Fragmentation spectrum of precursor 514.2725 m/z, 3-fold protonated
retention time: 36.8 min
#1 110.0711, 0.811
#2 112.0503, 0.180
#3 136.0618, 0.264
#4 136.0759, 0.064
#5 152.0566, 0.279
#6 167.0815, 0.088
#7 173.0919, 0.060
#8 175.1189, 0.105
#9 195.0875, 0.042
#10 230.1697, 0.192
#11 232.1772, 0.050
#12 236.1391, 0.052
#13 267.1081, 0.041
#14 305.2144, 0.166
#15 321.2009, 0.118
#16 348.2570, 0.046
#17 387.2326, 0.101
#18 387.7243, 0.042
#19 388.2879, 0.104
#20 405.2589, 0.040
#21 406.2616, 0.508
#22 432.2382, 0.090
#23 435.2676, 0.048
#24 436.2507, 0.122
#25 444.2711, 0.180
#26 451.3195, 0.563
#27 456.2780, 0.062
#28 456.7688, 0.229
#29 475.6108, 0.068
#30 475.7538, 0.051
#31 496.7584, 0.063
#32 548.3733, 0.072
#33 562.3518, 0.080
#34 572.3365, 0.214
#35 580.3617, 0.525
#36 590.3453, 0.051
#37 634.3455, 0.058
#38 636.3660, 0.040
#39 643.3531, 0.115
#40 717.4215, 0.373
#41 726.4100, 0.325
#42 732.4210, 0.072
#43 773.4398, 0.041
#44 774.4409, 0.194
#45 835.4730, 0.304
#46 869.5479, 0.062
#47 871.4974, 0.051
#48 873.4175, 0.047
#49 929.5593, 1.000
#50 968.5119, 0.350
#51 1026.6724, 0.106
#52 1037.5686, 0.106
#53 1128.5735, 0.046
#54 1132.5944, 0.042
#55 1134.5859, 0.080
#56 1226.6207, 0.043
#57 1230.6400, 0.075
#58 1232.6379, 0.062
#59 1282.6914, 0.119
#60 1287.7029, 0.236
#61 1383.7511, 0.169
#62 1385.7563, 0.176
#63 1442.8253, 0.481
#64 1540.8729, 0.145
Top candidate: (tmtpro)-TPS(ph)PGHEK(tmtpro)
Match confidence: 0.99
Other candidates: none in contention
Mods: a TMTpro tag on the N-terminus, phosphorylation on S3 and a TMTpro tag on K8 | Chemical formula: C52[13C]14H108N13[15N]4O22P | Theoretical neutral mass: 1539.7944 Da | Explained intensity: 40% | Cleavages seen: 6 of 7 | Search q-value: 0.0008 | Protein: von Willebrand factor A domain containing 5B1 (Vwa5b1, D3ZP60) | Organism: Rattus norvegicus | Neutral mass: 1539.796 Da | Order not fixed by the main ion series: P2-S3
Assignments:
110.0711  imm(H)
451.3195  y1
580.3617  y2
406.2616  b1
717.4215  y3
726.4100  b5-H3PO4
572.3365  b3-H3PO4
774.4409  y4
305.2144  cleaved tag
436.2507  y5++
1037.5686  y7-H3PO4
432.2382  b6-H3PO4++
562.3518  y2-H2O
496.7584  b7-H3PO4++
871.4974  y5
387.7243  y4++

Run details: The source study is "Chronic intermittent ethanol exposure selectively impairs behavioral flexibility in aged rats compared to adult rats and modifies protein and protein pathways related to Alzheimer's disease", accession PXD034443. Source organism: Rattus norvegicus. Conditions of this sample: material: hippocampus; time: young adult (8 weeks old at start); extract: phosphopeptide enrichment; tmt mix: ethanol gavage and water gavage rats; fraction: 10. Proteins were digested with trypsin. Data acquired on Q Exactive HF.